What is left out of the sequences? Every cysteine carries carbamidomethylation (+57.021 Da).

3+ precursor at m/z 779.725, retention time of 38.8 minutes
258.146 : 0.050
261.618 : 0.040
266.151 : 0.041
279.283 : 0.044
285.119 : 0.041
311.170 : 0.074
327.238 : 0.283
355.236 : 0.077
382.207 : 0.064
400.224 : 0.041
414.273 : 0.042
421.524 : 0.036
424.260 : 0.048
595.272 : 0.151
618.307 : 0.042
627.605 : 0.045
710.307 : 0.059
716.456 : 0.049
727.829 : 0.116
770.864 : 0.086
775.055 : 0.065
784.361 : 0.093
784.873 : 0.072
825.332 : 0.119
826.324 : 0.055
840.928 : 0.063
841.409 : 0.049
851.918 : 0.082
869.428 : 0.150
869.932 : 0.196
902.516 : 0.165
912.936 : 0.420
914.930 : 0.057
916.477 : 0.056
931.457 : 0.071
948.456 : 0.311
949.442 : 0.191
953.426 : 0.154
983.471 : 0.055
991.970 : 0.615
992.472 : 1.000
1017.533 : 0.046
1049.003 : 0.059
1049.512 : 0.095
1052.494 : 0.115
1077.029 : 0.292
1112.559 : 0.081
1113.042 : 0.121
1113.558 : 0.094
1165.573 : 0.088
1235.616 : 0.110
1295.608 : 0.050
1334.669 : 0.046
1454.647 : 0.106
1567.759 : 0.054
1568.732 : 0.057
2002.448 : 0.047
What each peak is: 258.146 is int GLS | 327.238 is a(4) | 355.236 is b(4) | 424.260 is b(5)-H2O | 595.272 is y(5) | 710.307 is y(6) | 727.829 is y(12)++ | 784.361 is y(13)++ | 825.332 is y(7) | 869.428 is y(15)++ | 869.932 is y(15)++ iso1 | 912.936 is y(16)++ | 948.456 is y(17)++ | 953.426 is y(8) | 983.471 is y(18)-NH3++ | 991.970 is y(18)++ | 992.472 is y(18)++ iso1 | 1052.494 is y(9) | 1077.029 is y(20)++ | 1112.559 is y(21)++ | 1165.573 is y(10) | 1454.647 is y(12)
Peptide call: LAGLSASGILCELVKDDGTMMR
Estimated probability: 0.99
Modifications: only the fixed ones | Calculated monoisotopic mass: 2336.1538 Da | Intensity explained: 66% | Residues whose order the peaks leave open: G3-L4, G8-I9, C11-E12, G18-R22

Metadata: organism=Myxococcus xanthus DK 1622. Proteolytic enzyme: trypsin. For these measurements the instrument was Orbitrap Exploris 480 and fragmentation was done by HCD.